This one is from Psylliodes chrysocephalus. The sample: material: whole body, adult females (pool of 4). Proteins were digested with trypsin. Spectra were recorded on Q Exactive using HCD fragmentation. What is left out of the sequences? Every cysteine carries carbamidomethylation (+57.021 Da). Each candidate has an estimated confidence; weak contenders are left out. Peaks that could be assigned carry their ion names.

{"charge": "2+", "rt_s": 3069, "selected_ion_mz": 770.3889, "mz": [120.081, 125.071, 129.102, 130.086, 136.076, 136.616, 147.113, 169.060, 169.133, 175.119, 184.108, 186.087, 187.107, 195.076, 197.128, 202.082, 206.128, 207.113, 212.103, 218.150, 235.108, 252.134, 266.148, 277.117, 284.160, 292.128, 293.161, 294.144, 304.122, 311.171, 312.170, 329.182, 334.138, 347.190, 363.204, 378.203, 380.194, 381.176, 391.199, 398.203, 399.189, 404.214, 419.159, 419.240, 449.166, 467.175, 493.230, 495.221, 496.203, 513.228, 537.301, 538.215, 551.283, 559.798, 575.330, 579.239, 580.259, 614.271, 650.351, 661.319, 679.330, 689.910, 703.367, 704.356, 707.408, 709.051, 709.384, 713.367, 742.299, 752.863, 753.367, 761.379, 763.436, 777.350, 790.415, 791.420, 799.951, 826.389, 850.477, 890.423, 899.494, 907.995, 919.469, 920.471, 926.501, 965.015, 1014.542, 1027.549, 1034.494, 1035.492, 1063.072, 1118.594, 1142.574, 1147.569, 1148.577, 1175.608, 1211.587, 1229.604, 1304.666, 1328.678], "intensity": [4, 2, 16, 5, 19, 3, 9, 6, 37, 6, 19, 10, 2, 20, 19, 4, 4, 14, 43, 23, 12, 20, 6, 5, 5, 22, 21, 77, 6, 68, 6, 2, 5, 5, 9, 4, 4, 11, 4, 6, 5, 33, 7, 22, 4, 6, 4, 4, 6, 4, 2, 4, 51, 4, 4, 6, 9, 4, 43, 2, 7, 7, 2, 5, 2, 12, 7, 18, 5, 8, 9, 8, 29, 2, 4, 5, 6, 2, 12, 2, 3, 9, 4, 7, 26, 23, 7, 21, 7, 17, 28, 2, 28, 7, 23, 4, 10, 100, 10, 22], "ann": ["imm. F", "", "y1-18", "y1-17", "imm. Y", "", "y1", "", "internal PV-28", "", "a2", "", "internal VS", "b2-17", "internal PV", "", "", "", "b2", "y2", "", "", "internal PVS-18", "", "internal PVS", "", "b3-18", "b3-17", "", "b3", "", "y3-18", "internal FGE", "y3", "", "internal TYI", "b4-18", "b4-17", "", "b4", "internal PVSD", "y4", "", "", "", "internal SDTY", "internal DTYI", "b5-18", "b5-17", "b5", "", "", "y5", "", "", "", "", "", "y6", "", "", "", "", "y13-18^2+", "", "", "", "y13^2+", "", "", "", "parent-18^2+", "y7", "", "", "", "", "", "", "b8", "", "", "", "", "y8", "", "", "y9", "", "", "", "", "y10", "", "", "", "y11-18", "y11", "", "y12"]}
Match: NPVSDTYIVFGEAK
Estimated confidence: 99%
Error: +1.0 ppm | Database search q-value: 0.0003 | Protein match: NAC-A/B domain-containing protein (PSYICH_LOCUS14894, A0A9P0D4W3) | Observed mass: 1538.763 Da | Order not shown by the fragments: none